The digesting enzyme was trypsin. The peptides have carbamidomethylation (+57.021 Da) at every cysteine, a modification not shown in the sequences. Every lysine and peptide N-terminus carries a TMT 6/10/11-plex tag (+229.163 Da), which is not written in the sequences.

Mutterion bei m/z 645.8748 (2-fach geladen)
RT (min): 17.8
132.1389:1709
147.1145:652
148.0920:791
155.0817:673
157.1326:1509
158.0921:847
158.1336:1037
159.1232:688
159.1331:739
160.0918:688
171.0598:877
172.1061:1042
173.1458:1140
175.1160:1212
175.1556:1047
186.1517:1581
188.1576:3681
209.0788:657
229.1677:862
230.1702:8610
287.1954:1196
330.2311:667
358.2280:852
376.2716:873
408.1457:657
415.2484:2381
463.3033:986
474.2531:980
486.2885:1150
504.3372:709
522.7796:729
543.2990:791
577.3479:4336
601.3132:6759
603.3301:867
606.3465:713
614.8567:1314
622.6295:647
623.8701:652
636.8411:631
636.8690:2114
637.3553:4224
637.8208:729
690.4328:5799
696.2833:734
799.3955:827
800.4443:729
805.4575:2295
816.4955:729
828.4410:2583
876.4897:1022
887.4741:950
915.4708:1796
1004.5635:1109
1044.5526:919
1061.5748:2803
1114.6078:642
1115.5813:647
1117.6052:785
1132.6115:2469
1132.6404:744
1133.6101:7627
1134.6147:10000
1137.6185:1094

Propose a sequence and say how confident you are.
GQADLNSK 99%

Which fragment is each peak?
intact tag = 230.17; b1 = 287.20; y1 = 376.27; b2 = 415.25; y2 = 463.30; b3 = 486.29; y3 = 577.35; b4 = 601.31; precursor-H2O 2+ = 636.87; precursor-NH3 2+ = 637.36; y4 = 690.43; a6 = 800.44; y5 = 805.46; b6 = 828.44; y6 = 876.49; a7 = 887.47; b7 = 915.47; y7 = 1004.56

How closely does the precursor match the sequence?
The calculated m/z is 645.8745, so the error is +0.4 ppm.